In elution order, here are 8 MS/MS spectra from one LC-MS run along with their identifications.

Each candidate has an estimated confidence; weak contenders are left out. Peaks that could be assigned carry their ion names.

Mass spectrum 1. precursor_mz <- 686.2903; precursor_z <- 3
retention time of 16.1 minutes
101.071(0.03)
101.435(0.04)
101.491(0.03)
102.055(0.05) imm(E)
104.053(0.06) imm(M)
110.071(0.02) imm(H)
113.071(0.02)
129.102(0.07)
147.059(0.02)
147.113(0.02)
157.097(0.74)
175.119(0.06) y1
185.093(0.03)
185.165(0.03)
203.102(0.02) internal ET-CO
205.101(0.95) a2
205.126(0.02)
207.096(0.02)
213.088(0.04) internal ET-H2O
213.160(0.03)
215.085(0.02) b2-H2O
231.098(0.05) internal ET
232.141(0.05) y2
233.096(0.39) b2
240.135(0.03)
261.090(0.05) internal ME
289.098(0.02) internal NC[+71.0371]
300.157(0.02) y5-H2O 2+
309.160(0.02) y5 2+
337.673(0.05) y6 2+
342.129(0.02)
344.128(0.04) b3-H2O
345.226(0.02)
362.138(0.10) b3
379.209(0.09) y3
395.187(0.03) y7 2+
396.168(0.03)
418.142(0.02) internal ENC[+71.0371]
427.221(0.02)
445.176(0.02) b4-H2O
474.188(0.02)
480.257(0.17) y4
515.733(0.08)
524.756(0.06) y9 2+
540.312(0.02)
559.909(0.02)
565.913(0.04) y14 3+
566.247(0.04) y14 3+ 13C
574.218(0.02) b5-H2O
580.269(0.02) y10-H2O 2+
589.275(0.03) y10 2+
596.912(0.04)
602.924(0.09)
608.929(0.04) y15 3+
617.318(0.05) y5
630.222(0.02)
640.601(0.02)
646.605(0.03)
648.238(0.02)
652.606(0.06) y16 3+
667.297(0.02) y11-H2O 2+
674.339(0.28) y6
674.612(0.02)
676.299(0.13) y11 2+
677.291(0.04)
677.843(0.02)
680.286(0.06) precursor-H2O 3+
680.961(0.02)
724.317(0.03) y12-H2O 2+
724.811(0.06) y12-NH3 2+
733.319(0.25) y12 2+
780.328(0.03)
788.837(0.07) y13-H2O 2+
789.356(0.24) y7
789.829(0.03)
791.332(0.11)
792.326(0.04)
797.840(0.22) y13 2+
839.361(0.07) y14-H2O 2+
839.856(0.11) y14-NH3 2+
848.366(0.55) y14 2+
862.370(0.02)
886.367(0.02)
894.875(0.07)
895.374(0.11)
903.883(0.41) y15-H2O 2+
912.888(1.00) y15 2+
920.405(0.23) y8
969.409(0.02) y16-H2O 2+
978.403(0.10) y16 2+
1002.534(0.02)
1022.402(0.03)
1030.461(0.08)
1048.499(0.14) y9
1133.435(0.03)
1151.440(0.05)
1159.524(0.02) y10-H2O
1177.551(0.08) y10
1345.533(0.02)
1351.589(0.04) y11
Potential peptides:
1) TMETENC[+71.0371]EKMDGHTFGR (highly likely)

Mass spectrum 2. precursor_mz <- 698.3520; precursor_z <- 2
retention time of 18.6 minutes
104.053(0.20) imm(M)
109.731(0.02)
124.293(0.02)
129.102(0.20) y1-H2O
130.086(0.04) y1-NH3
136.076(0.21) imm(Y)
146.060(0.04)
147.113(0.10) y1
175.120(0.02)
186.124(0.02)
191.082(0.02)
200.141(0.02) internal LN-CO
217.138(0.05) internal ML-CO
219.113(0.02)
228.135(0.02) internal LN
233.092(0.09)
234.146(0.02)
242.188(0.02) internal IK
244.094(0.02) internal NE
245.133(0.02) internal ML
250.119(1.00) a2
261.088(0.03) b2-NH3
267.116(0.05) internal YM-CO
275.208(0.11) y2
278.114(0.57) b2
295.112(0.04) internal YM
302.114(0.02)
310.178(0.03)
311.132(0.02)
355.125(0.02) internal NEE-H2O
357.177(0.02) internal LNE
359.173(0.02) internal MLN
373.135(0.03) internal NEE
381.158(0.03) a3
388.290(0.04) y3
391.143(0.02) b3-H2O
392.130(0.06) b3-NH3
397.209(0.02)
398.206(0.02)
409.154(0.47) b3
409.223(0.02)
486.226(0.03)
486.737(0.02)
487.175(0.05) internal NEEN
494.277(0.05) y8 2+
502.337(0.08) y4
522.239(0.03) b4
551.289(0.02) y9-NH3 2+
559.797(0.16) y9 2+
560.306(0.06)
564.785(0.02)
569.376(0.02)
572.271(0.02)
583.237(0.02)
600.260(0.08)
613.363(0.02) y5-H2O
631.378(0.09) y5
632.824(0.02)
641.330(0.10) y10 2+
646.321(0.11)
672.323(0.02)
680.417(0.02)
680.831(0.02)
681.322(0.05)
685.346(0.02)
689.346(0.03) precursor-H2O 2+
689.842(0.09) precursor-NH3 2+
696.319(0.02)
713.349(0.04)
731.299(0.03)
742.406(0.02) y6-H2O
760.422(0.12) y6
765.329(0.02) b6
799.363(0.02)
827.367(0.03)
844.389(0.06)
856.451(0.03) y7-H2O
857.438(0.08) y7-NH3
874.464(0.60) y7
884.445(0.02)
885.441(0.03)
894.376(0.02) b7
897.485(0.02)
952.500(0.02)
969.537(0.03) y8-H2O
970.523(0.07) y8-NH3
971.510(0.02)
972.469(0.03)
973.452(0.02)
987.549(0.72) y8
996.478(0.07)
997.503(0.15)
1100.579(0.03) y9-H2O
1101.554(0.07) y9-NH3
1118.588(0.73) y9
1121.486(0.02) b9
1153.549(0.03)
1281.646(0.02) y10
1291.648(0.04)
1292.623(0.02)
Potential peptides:
1) NYMLNEENIKK (almost certain)

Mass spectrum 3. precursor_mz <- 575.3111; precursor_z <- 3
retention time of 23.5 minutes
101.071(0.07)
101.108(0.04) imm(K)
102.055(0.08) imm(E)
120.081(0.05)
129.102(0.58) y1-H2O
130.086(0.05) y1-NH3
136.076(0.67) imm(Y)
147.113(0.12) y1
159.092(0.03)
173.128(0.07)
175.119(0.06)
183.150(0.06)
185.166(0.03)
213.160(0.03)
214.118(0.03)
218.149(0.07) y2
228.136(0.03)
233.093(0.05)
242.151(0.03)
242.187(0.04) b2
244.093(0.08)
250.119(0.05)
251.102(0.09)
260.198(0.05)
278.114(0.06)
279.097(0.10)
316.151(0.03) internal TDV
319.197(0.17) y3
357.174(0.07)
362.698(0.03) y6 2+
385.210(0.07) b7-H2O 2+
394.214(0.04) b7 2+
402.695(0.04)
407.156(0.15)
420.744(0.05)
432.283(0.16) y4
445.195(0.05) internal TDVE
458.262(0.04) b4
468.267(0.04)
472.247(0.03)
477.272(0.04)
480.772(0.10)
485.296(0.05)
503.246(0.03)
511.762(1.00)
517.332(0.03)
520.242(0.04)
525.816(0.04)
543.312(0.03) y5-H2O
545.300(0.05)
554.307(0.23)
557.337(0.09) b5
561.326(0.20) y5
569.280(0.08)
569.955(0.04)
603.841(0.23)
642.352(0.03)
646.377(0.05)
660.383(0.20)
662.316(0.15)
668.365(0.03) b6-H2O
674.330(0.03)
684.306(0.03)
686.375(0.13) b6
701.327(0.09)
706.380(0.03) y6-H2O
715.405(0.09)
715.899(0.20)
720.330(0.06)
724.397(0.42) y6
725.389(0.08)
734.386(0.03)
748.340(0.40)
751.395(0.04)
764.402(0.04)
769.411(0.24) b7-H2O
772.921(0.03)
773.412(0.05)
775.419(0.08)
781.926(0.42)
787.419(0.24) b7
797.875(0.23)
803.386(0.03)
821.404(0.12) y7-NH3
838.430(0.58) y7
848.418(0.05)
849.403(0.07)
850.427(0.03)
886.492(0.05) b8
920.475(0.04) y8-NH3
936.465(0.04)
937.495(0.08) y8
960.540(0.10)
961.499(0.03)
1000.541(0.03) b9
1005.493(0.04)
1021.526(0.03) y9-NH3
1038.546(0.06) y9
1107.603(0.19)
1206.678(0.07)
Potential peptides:
1) LKTDVETVNYEITAK (almost certain)
Probably mixed in: YDQLVFGKEEEKLK, charge 3, m/z 575.98; its peaks: y2 260.198, b2 279.097, b3 407.156, y4 517.332, b4 520.242, y5 646.377, y6 775.419, y8 960.540, y9 1107.603, y10 1206.678

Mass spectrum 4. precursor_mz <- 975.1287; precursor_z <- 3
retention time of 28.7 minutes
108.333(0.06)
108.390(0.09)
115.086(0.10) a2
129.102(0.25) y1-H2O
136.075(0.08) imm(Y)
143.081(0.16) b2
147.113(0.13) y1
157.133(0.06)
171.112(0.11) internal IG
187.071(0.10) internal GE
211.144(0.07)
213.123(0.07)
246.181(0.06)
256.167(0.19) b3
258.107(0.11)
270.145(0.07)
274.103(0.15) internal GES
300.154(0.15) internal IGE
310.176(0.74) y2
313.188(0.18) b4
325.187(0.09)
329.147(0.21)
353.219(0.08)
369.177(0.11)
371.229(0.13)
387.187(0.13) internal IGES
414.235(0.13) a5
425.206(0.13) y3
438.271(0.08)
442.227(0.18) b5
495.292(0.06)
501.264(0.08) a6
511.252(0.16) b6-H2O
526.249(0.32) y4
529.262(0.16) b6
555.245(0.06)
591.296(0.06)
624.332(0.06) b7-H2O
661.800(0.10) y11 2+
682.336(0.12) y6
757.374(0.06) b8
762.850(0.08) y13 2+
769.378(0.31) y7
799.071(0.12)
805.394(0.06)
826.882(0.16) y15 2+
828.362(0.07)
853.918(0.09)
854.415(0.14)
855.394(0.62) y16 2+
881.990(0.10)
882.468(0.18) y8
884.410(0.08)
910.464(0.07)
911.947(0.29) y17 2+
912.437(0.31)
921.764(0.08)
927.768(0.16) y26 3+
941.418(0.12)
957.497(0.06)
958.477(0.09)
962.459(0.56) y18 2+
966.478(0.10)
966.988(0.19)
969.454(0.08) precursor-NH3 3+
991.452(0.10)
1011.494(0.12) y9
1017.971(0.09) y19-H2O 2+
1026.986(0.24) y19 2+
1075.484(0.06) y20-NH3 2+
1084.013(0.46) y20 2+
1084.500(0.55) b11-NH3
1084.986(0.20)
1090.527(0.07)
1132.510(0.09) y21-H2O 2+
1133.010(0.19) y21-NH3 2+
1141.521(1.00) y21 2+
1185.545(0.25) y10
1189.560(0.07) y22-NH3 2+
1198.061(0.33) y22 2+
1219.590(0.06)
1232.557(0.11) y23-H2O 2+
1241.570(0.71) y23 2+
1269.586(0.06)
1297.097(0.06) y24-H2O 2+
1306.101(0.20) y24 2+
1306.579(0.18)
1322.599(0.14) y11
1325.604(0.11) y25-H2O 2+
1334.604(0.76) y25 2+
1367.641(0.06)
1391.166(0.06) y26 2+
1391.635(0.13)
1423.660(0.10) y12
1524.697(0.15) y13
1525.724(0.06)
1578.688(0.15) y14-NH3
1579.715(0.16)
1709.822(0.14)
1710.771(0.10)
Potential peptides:
1) AAIGESIDNETLGGATTHC[+71.0371]EISGVTDYK (highly likely)

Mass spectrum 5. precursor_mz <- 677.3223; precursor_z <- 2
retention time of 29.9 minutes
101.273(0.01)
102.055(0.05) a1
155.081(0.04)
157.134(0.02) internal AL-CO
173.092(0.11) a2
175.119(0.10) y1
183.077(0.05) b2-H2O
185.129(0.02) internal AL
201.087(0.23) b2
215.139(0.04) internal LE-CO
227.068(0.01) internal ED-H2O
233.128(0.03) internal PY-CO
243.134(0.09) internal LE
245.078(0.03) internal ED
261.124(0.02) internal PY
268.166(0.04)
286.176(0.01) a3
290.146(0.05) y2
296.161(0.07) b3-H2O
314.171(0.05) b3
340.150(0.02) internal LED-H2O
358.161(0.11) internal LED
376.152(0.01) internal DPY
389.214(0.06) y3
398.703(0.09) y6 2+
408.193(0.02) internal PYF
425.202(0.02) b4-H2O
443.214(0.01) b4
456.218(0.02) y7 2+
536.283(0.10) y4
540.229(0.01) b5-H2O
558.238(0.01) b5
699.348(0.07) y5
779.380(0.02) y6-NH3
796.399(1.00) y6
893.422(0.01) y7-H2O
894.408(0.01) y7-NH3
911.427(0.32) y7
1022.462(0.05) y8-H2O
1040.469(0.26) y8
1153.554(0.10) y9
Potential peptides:
1) EALEDPYFVDR (almost certain)

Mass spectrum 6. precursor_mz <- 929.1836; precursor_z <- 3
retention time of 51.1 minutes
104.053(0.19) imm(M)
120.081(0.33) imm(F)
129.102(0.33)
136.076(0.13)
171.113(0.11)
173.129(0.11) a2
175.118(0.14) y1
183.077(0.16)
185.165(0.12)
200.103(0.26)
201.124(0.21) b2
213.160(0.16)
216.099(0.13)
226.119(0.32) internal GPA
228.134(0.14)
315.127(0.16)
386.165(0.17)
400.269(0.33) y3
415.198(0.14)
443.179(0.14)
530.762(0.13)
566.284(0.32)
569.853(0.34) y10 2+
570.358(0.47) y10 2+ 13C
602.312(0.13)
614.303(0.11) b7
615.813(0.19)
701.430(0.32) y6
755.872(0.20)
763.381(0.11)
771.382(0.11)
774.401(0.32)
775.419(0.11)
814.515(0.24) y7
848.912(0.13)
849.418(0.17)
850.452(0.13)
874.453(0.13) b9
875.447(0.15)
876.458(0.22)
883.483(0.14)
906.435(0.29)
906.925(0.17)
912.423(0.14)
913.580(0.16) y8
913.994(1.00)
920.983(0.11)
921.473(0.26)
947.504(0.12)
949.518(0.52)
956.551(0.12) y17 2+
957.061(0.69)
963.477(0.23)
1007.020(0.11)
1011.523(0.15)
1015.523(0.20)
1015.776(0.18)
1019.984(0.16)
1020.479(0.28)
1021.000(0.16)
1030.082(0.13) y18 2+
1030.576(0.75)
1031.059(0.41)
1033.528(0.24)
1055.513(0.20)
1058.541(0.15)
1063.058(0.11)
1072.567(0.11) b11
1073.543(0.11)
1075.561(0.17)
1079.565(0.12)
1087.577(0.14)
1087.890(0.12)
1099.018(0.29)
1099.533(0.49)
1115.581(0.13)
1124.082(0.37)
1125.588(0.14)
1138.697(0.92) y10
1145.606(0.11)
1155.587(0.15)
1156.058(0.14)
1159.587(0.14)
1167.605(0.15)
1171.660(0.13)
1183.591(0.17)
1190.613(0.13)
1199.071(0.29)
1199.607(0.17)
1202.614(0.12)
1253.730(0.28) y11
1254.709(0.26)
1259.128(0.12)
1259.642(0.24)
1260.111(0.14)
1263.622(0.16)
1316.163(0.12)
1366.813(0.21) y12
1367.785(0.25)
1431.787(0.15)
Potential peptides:
1) LSMGGPALFPTFSILDPQVITSIPKR (almost certain)

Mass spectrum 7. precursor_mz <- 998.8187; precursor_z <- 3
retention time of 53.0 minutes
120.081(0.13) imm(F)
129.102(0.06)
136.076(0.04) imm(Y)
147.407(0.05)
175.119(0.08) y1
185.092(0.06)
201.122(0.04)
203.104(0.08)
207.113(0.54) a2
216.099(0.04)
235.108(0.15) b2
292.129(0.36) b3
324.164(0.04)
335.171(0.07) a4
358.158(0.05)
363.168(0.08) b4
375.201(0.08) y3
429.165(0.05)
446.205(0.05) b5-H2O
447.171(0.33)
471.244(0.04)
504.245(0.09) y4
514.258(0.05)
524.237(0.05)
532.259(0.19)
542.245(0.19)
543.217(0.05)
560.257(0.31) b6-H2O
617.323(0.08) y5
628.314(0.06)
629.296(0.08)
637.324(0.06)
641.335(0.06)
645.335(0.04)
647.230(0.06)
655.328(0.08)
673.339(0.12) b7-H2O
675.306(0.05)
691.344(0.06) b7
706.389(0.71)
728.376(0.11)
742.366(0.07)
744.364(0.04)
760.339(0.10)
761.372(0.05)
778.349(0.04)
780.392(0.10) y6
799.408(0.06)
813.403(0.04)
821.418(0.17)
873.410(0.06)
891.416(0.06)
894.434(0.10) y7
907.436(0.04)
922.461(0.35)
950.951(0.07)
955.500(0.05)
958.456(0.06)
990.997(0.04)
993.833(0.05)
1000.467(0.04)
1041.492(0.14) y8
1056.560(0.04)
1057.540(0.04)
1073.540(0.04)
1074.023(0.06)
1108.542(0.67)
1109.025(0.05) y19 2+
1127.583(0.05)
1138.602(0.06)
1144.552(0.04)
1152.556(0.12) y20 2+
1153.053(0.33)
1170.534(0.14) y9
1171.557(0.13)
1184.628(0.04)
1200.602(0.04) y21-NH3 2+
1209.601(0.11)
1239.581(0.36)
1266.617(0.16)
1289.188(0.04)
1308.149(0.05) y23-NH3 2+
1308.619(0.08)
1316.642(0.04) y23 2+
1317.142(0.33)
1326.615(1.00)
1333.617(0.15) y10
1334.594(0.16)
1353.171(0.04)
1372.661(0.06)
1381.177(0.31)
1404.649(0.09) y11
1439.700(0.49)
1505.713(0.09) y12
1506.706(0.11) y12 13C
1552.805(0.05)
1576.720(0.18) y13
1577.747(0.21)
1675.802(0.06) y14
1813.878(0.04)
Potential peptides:
1) SFGATNLSAFVSHVATAYEFNYLEAER (almost certain)

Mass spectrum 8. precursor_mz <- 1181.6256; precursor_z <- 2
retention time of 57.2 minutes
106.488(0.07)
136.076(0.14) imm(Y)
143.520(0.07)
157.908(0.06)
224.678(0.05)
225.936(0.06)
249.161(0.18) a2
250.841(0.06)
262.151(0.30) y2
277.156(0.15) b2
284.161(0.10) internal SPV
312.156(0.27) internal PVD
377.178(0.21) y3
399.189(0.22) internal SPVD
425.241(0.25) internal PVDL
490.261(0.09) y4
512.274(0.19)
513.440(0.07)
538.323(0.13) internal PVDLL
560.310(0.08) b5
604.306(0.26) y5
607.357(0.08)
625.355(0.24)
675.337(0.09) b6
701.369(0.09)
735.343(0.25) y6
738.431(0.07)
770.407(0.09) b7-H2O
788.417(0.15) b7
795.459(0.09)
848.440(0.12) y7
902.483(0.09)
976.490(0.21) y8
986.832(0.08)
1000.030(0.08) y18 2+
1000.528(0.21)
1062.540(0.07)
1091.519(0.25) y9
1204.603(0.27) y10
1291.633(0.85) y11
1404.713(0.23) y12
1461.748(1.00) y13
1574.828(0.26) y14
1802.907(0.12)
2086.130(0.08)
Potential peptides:
1) YISPVDLLGISLDQLMNLDSR (almost certain)

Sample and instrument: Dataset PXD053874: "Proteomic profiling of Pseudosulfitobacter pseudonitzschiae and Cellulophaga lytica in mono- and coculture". Organisms in this study: Cellulophaga lytica and Pseudosulfitobacter pseudonitzschiae. Experimental condition: material: cells from agar colonies; medium: RMAR agar (1.2% agar). The peptides result from digestion with trypsin. MS/MS on Orbitrap Exploris 480, fragmentation by HCD.